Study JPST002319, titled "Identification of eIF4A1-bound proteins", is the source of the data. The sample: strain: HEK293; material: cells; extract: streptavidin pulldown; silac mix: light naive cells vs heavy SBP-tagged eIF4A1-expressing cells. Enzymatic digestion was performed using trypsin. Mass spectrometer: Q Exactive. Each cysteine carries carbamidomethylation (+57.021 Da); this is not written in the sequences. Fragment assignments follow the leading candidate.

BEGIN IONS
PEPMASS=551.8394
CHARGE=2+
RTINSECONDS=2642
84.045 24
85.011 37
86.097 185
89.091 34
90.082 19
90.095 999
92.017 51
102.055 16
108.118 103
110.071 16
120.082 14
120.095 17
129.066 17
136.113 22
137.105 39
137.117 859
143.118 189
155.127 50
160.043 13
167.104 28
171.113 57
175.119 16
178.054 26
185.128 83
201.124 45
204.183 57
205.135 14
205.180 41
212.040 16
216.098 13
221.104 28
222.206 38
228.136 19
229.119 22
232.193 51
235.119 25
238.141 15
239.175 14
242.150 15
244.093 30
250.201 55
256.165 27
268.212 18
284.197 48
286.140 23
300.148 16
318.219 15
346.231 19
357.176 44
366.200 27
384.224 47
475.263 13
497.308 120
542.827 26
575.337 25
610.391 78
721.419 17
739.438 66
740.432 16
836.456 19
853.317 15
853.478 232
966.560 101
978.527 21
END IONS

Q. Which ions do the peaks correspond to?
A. 185.128 y1 +R(+10) | 256.165 y2 +A | 384.224 y3 +Q | 497.308 y4 +L | 610.391 y5 +I | 739.438 y6 +E | 853.478 y7 +N | 966.560 y8 +L | 250.201 b2 +K(+8)L | 721.419 y6-H2O | 836.456 y7-NH3 | 232.193 b2-H2O | 346.231 b3-H2O | 238.141 b4-H2O 2+ | 222.206 a2 | 357.176 LNE internal | 84.045 immonium E-H2O | 86.097 immonium L/I | 102.055 immonium E

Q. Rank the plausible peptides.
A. K(+8)LNEILQAR(+10)
Confidence: 99%
Other contenders: nothing close

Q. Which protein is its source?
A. Eukaryotic translation initiation factor 3 subunit C-like protein (EIF3CL, B5ME19), residues 333 to 341; it is shared, with other genes numbering 1.

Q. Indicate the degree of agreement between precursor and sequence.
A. theoretical_mz=551.8385; error=+1.6 ppm.